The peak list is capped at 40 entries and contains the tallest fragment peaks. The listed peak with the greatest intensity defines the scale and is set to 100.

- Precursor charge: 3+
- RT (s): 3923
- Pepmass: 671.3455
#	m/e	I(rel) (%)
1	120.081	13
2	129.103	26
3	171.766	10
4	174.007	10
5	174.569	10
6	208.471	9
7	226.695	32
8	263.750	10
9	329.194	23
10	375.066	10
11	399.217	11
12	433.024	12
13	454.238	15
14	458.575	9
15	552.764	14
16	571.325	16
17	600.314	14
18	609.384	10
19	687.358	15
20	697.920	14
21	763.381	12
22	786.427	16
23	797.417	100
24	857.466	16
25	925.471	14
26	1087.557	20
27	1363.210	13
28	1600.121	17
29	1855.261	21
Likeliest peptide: RW[Oxidation]QLSVATEQPELEGPR
Assignment confidence: medium
Could also be: n/a
Precursor neutral mass: 2011.015 Da
Peak annotations:
- 797.417: y7
- 329.194: y3
- 1087.557: b9
- 857.466: b7
- 786.427: b6
- 571.325: y5
- 687.358: b5
- 454.238: y8-H2O²⁺
- 925.471: y8
- 399.217: y7²⁺

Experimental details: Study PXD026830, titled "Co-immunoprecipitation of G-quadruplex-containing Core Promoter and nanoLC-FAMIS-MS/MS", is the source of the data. This one is from Homo sapiens. Conditions of this sample: strain: HEK293T; material: nuclear extract; extract: pull-down with biotinylated G4-containing core promoter DNA; treatment: TMPyP4; dose: 20 µM. Digestion: trypsin. Precursors were fragmented using HCD; instrument: Orbitrap Exploris 480.